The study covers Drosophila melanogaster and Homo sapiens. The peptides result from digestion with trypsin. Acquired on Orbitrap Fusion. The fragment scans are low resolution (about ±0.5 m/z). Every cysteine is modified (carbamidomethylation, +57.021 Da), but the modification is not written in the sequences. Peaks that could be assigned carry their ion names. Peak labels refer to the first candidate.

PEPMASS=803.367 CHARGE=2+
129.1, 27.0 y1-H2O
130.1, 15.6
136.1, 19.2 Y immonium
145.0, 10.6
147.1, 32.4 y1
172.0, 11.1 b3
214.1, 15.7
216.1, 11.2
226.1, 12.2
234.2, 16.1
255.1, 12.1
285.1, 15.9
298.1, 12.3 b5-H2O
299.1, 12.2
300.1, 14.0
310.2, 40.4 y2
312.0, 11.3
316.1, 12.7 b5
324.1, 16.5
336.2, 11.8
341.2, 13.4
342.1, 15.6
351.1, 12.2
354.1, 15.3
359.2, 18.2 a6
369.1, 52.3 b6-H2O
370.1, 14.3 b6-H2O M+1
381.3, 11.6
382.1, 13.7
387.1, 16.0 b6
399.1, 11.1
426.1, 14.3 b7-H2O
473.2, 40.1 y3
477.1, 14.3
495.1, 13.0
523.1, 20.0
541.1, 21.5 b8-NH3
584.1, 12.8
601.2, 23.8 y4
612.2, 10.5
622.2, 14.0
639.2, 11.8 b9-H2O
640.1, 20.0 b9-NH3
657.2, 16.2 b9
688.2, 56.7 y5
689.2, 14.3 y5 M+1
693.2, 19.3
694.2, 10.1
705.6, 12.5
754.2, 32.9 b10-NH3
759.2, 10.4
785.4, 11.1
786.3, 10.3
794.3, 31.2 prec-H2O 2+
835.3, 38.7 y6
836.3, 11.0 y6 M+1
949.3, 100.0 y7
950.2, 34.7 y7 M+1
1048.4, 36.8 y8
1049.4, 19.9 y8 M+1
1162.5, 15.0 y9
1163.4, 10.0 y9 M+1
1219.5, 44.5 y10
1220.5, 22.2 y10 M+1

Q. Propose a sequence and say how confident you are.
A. GGGSGAGNVNFSQYYK [0.99]

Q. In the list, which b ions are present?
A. b3, b5, b6 and b9.